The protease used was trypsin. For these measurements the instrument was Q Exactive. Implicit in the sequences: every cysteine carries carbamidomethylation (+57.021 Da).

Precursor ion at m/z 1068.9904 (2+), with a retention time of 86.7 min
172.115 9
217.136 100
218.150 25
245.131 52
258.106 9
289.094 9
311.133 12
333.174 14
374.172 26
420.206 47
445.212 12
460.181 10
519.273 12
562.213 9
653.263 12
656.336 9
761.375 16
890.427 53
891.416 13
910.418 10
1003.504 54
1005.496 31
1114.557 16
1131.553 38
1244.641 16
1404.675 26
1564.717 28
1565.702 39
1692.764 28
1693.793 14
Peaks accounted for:
- y2, 218.150
- y3, 333.174
- y4, 420.206
- y5, 519.273
- y7, 761.375
- y8, 890.427
- y9, 1003.504
- y10, 1131.553
- y11, 1244.641
- y12, 1404.675
- y13, 1564.717
- y15, 1692.764
- b2, 245.131
- b3, 374.172
- b4, 445.212
- a2, 217.136
- internal EAG, 258.106
- internal GAC, 289.094
- internal CCIQ, 562.213
Matches:
* MIEAGACCIQIENQVSDAK 99%
Modified residues: only the fixed ones; Molecular formula: C86H145N25O32S3; Precursor error: +0.6 ppm; Bond coverage: 14 of 18; Neutral mass: 2135.966 Da